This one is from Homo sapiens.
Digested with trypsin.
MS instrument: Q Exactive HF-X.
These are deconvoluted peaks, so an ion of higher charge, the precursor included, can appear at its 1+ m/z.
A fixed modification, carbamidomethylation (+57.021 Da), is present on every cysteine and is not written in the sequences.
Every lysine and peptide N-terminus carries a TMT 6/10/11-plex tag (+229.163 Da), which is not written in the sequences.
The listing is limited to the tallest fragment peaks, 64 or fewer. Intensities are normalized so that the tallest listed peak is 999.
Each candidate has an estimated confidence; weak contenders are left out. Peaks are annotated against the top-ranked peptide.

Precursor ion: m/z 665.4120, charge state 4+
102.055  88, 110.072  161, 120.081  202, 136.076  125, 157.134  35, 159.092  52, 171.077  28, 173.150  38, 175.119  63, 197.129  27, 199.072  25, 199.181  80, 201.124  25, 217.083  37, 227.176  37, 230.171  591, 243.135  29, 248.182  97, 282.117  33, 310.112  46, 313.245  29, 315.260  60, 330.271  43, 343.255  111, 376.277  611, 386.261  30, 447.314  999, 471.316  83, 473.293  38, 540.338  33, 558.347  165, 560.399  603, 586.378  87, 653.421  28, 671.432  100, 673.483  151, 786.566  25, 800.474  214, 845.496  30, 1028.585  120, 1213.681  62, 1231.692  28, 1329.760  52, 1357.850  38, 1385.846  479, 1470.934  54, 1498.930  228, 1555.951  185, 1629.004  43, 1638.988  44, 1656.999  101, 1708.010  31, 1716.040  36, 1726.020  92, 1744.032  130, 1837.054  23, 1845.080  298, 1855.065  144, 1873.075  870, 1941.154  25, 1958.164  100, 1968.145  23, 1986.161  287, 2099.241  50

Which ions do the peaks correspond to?
376.277 (y_1 +K) | 447.314 (y_2 +A) | 560.399 (y_3 +L) | 673.483 (y_4 +L) | 786.566 (y_5 +L) | 343.255 (b_1 +I) | 471.316 (b_2 +Q) | 558.347 (b_3 +S) | 671.432 (b_4 +L) | 800.474 (b_5 +E) | 1028.585 (b_7 +LD) | 1385.846 (b_8 +K) | 1498.930 (b_9 +L) | 1555.951 (b_10 +G) | 1656.999 (b_11 +T) | 1744.032 (b_12 +S) | 1873.075 (b_13 +E) | 1986.161 (b_14 +L) | 2099.241 (b_15 +L) | 540.338 (b_3-H2O) | 653.421 (b_4-H2O) | 1638.988 (b_11-H2O) | 1726.020 (b_12-H2O) | 1855.065 (b_13-H2O) | 1968.145 (b_14-H2O) | 315.260 (a_1) | 1357.850 (a_8) | 1470.934 (a_9) | 1629.004 (a_11) | 1716.040 (a_12) | 1845.080 (a_13) | 1958.164 (a_14) | 199.072 (int. SE-H2O) | 199.181 (int. LL-CO) | 201.124 (int. SL) | 217.083 (int. SE) | 227.176 (int. LL) | 243.135 (int. LE) | 473.293 (int. DK) | 586.378 (int. LDK) | 102.055 (imm(E)) | 230.171 (cleaved tag)

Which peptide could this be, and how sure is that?
IQSLELDKLGTSELLLAK (0.99)

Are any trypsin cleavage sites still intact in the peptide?
Yes; the enzyme missed 1, after K8.

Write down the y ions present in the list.
y1, y2, y3, y4 and y5.